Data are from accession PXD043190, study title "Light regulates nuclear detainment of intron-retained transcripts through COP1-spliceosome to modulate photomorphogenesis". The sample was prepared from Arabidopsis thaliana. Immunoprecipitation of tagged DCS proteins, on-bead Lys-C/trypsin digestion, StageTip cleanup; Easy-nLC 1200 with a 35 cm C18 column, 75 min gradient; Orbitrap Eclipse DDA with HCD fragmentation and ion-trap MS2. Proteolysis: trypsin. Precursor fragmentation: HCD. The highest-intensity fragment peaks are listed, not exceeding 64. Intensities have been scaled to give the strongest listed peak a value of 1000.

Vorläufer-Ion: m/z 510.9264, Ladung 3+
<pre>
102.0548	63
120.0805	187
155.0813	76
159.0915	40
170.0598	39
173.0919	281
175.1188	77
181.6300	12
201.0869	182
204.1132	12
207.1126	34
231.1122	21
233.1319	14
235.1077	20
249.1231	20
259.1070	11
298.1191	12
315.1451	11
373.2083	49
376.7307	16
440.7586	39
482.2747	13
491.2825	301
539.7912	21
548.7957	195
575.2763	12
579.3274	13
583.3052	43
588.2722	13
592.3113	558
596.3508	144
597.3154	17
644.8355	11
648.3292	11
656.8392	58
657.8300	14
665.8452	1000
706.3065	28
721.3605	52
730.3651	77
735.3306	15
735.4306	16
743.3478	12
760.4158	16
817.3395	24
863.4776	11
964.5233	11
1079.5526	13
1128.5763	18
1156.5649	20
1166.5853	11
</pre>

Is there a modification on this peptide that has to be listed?
No modification to report.

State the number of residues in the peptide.
The peptide has 14 residues.

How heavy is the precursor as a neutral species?
1529.757 Da; that is (m/z − 1.00728) times 3.

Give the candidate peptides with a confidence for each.
  AEFSDTQRPGGPLR (prob. 99%)

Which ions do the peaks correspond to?
665.8452: y12 2+ | 592.3113: y11 2+ | 491.2825: y9 2+ | 173.0919: a2 | 548.7957: y10 2+ | 120.0805: imm. F | 201.0869: b2 | 596.3508: y6 | 730.3651: y13 2+ | 175.1188: y1 | 155.0813: int(PG) | 102.0548: imm. E | 656.8392: y12-H2O 2+ | 721.3605: y13-H2O 2+ | 583.3052: y11-H2O 2+ | 440.7586: y8 2+ | 207.1126: int(FS-CO) | 539.7912: y10-H2O 2+ | 235.1077: int(FS) | 735.4306: y7-NH3 | 376.7307: y7 2+ | 1079.5526: y10-NH3 | 482.2747: y5-NH3 | 579.3274: y6-NH3 | 863.4776: y8-NH3 | 964.5233: y9-NH3 | 1166.5853: y11-NH3

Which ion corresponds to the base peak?
That peak, m/z 665.8452, is y12 2+: the last 12 residues (FSDTQRPGGPLR), charge 2+.

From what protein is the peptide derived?
DUF7733 domain-containing protein (At5g23920, A0A178U9Q7), residues 173 to 186.